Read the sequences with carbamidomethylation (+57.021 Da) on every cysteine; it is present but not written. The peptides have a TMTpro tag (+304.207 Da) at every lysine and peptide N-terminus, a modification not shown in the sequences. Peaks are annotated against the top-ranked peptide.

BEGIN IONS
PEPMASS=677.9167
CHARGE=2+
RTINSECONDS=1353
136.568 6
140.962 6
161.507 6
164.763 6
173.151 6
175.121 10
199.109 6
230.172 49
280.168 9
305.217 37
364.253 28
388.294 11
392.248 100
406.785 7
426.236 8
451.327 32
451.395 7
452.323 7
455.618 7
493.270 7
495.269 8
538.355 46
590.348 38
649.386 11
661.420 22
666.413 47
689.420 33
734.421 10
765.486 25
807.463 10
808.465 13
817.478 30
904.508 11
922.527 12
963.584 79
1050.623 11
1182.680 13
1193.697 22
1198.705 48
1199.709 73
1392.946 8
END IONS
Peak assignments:
| m/z | ion |
|---|---|
| 199.109 | int PT |
| 305.217 | intact tag |
| 364.253 | a(1) |
| 392.248 | b(1) |
| 426.236 | int PTVQ |
| 451.327 | y(1) |
| 538.355 | y(2) |
| 590.348 | b(3) |
| 649.386 | y(3)-NH3 |
| 661.420 | a(4) |
| 666.413 | y(3) |
| 689.420 | b(4) |
| 765.486 | y(4) |
| 817.478 | b(5) |
| 904.508 | b(6) |
| 963.584 | y(6) |
Suggested sequence: SPTVQSK [very likely]
Modifications: only the fixed ones
Monoisotopic mass: 1353.8113 Da
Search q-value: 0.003
From protein: Roundabout homolog 1 (Robo1, O89026)
Position in protein: 1453-1459
Neutral mass: 1353.819 Da
Residues the ladder does not order: P2-T3

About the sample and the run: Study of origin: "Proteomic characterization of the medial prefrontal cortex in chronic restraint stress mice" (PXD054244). Sample: Mus musculus. Conditions of this sample: material: medial prefrontal cortex. Protein digestion was performed with trypsin. Analysis was carried out on Orbitrap Fusion Lumos.